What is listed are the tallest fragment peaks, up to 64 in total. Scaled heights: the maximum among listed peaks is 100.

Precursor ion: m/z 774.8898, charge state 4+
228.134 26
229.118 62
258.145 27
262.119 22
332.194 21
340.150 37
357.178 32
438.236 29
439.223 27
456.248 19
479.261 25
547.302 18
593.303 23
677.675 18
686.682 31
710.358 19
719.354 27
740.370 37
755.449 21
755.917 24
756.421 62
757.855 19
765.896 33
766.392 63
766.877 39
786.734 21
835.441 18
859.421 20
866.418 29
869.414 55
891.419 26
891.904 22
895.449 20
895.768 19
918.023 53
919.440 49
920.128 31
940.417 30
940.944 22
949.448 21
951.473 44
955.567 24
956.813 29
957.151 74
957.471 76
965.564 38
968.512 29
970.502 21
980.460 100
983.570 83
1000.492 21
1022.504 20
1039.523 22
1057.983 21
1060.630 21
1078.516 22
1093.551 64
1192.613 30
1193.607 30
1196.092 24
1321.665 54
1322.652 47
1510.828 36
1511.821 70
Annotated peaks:
y3 332.194
y4 479.261
y5 593.303
y6 740.370
y7 869.414
y9 1039.523
y22+++ 895.449
y24+++ 956.813
b2 229.118
b9 983.570
b17+++ 686.682
b18+++ 710.358
y2-NH3 258.145
y8-NH3 951.473
y9-NH3 1022.504
b9-H2O 965.564
y24+++ 13C 957.151
Peptide call: EVLAGRPLFPH[+57.0215]VLC[+57.0215]HNC[+57.0215]AVEFNFGQK
How sure: 0.20
Other possibilities: EVLAGRPLFPHVLC[+57.0215]H[+57.0215]NC[+57.0215]AVEFNFGQK 0.20
Precursor neutral mass: 3095.530 Da

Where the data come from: Sample: Homo sapiens. Sample conditions: strain: HEK293T; material: cells; treatment: paclitaxel (mitotic arrest); time: mitosis; medium: DMEM with 10% fetal bovine serum; extract: anti-FLAG immunoprecipitation, in-gel digest. Proteins were cut into peptides with trypsin. The instrument in this experiment was Q Exactive HF; ions were fragmented by HCD.